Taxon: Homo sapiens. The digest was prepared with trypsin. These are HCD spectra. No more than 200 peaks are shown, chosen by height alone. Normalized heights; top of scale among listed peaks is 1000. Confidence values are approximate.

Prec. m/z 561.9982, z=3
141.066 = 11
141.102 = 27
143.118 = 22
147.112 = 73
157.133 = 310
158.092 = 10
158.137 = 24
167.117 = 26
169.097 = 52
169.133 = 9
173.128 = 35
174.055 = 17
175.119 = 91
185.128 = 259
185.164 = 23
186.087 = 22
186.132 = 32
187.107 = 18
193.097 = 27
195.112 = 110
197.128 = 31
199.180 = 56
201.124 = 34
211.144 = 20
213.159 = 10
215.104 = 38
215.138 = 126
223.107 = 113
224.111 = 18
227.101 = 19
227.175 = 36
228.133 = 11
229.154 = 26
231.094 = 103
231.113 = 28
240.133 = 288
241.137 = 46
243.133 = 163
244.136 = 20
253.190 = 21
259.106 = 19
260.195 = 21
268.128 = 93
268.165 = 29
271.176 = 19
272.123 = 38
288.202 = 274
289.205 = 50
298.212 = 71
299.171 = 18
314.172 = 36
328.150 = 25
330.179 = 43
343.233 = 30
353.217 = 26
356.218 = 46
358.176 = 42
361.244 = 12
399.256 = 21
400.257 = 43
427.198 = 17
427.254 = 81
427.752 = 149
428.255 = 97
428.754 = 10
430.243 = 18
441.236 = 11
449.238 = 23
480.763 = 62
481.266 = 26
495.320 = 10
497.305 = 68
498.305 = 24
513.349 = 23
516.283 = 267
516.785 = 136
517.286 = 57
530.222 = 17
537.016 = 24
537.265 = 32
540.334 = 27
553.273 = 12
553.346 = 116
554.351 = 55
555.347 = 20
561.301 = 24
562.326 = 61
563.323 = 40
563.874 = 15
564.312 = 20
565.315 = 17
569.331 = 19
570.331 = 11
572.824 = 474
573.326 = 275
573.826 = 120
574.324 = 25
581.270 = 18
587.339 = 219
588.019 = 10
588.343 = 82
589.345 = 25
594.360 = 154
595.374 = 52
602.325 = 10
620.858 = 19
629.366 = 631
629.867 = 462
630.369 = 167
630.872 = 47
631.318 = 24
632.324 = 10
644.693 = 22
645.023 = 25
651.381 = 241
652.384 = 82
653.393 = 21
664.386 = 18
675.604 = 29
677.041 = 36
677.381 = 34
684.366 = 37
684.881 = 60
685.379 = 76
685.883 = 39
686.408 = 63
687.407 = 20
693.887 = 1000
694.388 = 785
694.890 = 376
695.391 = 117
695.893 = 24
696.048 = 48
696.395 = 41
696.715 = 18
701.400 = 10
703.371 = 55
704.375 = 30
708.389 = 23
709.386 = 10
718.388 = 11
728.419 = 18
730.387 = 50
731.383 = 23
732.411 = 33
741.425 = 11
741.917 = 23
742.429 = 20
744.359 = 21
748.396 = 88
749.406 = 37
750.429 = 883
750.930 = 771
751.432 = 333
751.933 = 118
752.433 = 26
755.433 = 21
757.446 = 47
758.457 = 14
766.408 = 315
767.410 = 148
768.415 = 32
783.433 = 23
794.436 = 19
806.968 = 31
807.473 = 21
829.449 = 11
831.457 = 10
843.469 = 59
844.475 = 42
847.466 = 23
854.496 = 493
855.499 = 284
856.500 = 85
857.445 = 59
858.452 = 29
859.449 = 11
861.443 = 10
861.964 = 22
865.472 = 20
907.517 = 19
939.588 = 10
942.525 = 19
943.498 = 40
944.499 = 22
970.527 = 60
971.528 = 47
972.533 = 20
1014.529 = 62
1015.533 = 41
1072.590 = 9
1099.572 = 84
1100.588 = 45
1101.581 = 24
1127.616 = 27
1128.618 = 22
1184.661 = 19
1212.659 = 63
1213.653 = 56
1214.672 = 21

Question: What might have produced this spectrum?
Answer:
- ALIEILATRTNAEIR | very high

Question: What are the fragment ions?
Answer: a2 at 157.133, y1-NH3 at 158.092, a2 iso1 at 158.137, b2-H2O at 167.117, y1 at 175.119, b2 at 185.128, internal NA at 186.087, b2 iso1 at 186.132, internal LI-CO at 199.180, internal IE-CO at 215.138, internal LI at 227.175, internal IE at 243.133, internal IE iso1 at 244.136, y2-NH3 at 271.176, y2 at 288.202, y2 iso1 at 289.205, b3 at 298.212, internal AEI at 314.172, internal LIE at 356.218, a4 at 399.256, b4 at 427.254, y7^2+ at 430.243, y8^2+ at 480.763, y8^2+ iso1 at 481.266, y9^2+ at 516.283, y9^2+ iso1 at 516.785, y9^2+ iso2 at 517.286, b5 at 540.334, y10-NH3^2+ at 564.312, y10^2+ at 572.824, y10^2+ iso1 at 573.326, y10^2+ iso2 at 573.826, y10^2+ iso3 at 574.324, y5 at 602.325, y11-NH3^2+ at 620.858, y11^2+ at 629.366, y11^2+ iso1 at 629.867, y11^2+ iso2 at 630.369, y11^2+ iso3 at 630.872, y12-H2O^2+ at 684.881, y12-NH3^2+ at 685.379, y12-NH3^2+ iso1 at 685.883, y12^2+ at 693.887, y12^2+ iso1 at 694.388, y12^2+ iso2 at 694.890, y12^2+ iso3 at 695.391, y6 at 703.371, y6 iso1 at 704.375, y13-H2O^2+ at 741.425, y13-NH3^2+ at 741.917, y13^2+ at 750.429, y13^2+ iso1 at 750.930, y13^2+ iso2 at 751.432, y13^2+ iso3 at 751.933, b14^2+ at 755.433, y14^2+ at 806.968, y14^2+ iso1 at 807.473, y8-NH3 at 943.498, y8-NH3 iso1 at 944.499, y9-NH3 at 1014.529, y9-NH3 iso1 at 1015.533, y10-NH3 at 1127.616, y10-NH3 iso1 at 1128.618

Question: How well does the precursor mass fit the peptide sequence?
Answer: The theoretical value, m/z 561.9966, yields a relative error of +2.9 ppm.

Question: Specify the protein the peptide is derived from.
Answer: Annexin A6 (ANXA6, P08133), residues 457 to 471.

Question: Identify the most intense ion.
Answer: The peak at m/z 693.887 is y12^2+: the last 12 residues (EILATRTNAEIR), charge 2+.